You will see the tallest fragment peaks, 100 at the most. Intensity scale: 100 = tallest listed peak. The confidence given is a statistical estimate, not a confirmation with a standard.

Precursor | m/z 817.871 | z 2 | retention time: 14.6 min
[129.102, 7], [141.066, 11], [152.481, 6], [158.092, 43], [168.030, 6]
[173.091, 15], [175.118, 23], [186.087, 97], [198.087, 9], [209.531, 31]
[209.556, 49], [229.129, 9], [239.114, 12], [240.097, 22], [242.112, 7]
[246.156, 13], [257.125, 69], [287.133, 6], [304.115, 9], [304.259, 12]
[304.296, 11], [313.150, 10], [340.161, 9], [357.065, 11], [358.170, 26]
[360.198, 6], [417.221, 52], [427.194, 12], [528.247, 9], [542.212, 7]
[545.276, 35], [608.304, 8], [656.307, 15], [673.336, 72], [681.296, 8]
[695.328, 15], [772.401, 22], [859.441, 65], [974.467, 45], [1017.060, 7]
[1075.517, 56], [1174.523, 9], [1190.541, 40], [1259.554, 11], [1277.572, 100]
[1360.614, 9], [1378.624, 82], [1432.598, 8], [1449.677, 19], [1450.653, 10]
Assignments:
* 175.118 = y1+
* 246.156 = y2+
* 360.198 = y3+
* 417.221 = y4+
* 545.276 = y5+
* 673.336 = y6+
* 772.401 = y7+
* 859.441 = y8+
* 974.467 = y9+
* 1075.517 = y10+
* 1190.541 = y11+
* 1277.572 = y12+
* 1378.624 = y13+
* 1449.677 = y14+
* 186.087 = b2+
* 257.125 = b3+
* 358.170 = b4+
* 528.247 = y5-NH3+
* 656.307 = y6-NH3+
* 1259.554 = y12-H2O+
* 1360.614 = y13-H2O+
* 681.296 = y13-NH3++
* 239.114 = b3-H2O+
* 240.097 = b3-NH3+
* 340.161 = b4-H2O+
* 427.194 = b5-H2O+
* 542.212 = b6-H2O+
* 158.092 = a2+
* 229.129 = a3+
* 173.091 = int(AT)
* 304.115 = int(TSD)
ID: NAATSDTDSVQQGNAR, 99%
PTMs: none; Monoisotopic mass: 1633.7292 Da; Explained intensity: 81%; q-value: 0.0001; Protein: Homocysteine s-methyltransferase domain-containing protein (TGGT1_257750, S7UZC0); Residues: 127-142; Taxon: Toxoplasma gondii; Neutral mass: 1633.727 Da

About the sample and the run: Origin (species): Toxoplasma gondii GT1. Digested with trypsin. MS used: Q Exactive.